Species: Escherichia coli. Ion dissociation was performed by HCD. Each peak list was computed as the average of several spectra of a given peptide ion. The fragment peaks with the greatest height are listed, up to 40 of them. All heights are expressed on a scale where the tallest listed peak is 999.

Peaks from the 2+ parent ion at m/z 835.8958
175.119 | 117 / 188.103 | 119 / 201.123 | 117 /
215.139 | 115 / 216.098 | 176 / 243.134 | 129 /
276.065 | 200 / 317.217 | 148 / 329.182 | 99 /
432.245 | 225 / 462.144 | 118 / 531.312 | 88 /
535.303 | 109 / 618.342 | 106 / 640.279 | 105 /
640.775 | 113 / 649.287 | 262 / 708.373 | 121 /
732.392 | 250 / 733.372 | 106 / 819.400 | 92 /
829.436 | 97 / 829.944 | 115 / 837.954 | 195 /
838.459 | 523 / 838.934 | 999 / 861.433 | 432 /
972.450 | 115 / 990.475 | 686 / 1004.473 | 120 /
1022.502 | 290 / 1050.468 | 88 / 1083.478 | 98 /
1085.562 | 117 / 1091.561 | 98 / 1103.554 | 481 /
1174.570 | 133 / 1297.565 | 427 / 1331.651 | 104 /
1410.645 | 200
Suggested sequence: NTLLHEQWC(cam)DLLE
How sure: high
Modifications: carbamidomethylation on C9
Monoisotopic mass: 1669.7770 Da
Share of listed intensity explained: 27%
Cleavages seen: 6 of 12
Ion assignments:
y5	649.29
b2	216.10
b3	329.18
b6	708.37
b8	1022.50
b10	1297.57
b11	1410.65
y2-H2O	243.13
b7-NH3	819.40
b10-H2O++	640.28
b10-NH3++	640.78
a2	188.10
internal WC(cam)D	462.14